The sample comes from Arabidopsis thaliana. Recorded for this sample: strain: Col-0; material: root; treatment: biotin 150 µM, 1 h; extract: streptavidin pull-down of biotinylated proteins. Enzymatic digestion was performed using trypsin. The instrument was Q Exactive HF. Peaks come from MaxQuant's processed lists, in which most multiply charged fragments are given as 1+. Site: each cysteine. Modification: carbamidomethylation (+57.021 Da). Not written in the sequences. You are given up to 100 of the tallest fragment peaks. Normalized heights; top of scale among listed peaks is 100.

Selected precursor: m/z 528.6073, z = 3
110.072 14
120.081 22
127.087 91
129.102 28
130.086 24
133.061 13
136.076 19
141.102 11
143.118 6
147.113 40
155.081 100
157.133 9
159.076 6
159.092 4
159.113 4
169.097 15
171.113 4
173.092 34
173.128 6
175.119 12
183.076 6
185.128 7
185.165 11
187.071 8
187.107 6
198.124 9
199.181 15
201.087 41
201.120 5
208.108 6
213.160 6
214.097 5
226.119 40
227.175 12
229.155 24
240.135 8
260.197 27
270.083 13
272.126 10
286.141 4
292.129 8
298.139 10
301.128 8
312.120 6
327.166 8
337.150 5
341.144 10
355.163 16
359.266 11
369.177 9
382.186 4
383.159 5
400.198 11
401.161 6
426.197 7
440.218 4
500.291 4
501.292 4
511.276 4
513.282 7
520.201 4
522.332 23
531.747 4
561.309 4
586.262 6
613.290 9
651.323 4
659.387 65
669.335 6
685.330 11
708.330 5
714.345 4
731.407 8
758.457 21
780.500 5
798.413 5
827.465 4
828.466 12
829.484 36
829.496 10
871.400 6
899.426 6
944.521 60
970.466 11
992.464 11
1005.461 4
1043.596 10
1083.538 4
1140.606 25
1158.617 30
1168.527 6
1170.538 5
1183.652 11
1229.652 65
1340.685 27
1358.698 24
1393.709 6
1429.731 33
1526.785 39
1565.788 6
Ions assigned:
* 147.113 = y1 +K
* 260.197 = y2 +L
* 359.266 = y3 +V
* 522.332 = y4 +Y
* 659.387 = y5 +H
* 758.457 = y6 +V
* 829.496 = y7 +A
* 944.521 = y8 +D
* 1043.596 = y9 +V
* 1158.617 = y10 +S[+27.9949]
* 1229.652 = y11 +A
* 1358.698 = y12 +E
* 1429.731 = y13 +A
* 1526.785 = y14 +P
* 155.081 = b2 +GP
* 226.119 = b3 +A
* 355.163 = b4 +E
* 426.197 = b5 +A
* 531.747 = b11^2
* 129.102 = y1-H2O
* 130.086 = y1-NH3
* 1140.606 = y10-H2O
* 1340.685 = y12-H2O
* 208.108 = b3-H2O
* 337.150 = b4-H2O
* 127.087 = a2
* 198.124 = a3
* 327.166 = a4
* 141.102 = int PA-CO
* 143.118 = int AV-CO
* 159.076 = int AS[+27.9949]-CO
* 169.097 = int PA
* 171.113 = int AV
* 173.092 = int AE-CO
* 183.076 = int AE-H2O
* 185.165 = int VL-CO
* 187.071 = int AS[+27.9949]
* 201.087 = int AE
* 213.160 = int VL
* 272.126 = int AEA
* 286.141 = int AS[+27.9949]V
* 298.139 = int PAE
* 301.128 = int HY
* 369.177 = int PAEA
* 400.198 = int VHY
* 513.282 = int HYVL
* 110.072 = imm. H
* 136.076 = imm. Y
Candidate sequences: {"GPAEAS[+27.9949]VDAVHYVLK": "fairly high"}
Mods: formylation on S6; Formula: C71H110N18O23; Calculated monoisotopic mass: 1582.7991 Da; Matched intensity: 72%; Cleavages seen: 14 of 14; Observed mass: 1582.800 Da; Order not shown by the fragments: none